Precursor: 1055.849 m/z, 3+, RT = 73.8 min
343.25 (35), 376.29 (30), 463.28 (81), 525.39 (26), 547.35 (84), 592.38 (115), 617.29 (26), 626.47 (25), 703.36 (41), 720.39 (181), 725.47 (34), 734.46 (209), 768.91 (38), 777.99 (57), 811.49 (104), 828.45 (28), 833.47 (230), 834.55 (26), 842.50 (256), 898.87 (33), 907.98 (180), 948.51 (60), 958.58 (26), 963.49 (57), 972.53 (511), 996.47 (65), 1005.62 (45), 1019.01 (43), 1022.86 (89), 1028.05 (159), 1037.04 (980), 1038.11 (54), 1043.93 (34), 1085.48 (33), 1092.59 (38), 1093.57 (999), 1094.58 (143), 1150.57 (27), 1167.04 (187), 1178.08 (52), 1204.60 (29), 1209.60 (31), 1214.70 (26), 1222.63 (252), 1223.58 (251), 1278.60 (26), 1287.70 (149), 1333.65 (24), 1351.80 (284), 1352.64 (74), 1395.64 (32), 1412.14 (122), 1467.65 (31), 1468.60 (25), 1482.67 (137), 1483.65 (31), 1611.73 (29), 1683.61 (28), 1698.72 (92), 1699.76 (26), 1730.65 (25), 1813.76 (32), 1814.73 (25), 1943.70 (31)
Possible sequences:
  [+229.1629]-LPQQDHTTTTDSEMEEPYLQESK[+229.1629] [very strong]
Mods: a TMT 6/10/11-plex tag on the N-terminus and a TMT 6/10/11-plex tag on K23
Chemical formula: C129[13C]8H215N31[15N]2O50S
Monoisotopic mass: 3164.5225 Da
Share of listed intensity explained: 85%
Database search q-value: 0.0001
Species: Homo sapiens
Precursor neutral mass: 3164.525 Da
Residues whose order the peaks leave open: P2-D5
What each peak is:
b1	343.25
y1	376.29
y2	463.28
b7^2	525.39
y7^2	547.35
y3	592.38
b9^2	626.47
y4-NH3	703.36
y4	720.39
b11-H2O^2	725.47
b11^2	734.46
b12-H2O^2	768.91
b12^2	777.99
b5	811.49
y5	833.47
y5 iso1	834.55
b13^2	842.50
b6	948.51
b15-H2O^2	963.49
b15^2	972.53
y6	996.47
b16-H2O^2	1028.05
b16^2	1037.04
b17^2	1085.48
y7	1093.57
y7 iso1	1094.58
b8	1150.57
b18^2	1167.04
y18^2	1178.08
y8-H2O	1204.60
b19-H2O^2	1214.70
y8	1222.63
b20-H2O^2	1278.60
b20^2	1287.70
y9-H2O	1333.65
y9	1351.80
b22^2	1395.64
y22^2	1412.14
b11	1467.65
b11 iso1	1468.60
y10	1482.67
y10 iso1	1483.65
y11	1611.73
y12	1698.72
y12 iso1	1699.76
y13	1813.76

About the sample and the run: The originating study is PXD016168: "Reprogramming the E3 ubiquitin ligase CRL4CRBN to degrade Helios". In terms of species, the sample is from Homo sapiens. Urea lysis, reduction/alkylation, methanol/chloroform precipitation, LysC/trypsin digestion, TMT 11-plex labelling, high-pH reversed-phase fractionation into 24 pooled fractions; nanoLC 190 min gradient on Orbitrap Fusion Lumos. Recorded for this sample: run type: fraction series; strain: Jurkat; material: cells; health: T-cell acute lymphoblastic leukemia cell line; time: 4 hours; tmt channels: vehicle (DMSO) x3, ALV1 1 µM, ALV2 1 µM; fraction: 6. Enzymatic digestion was performed using trypsin. The instrument in this experiment was Orbitrap Fusion Lumos; ions were fragmented by CID. Fragment m/z values are accurate only to about 0.5.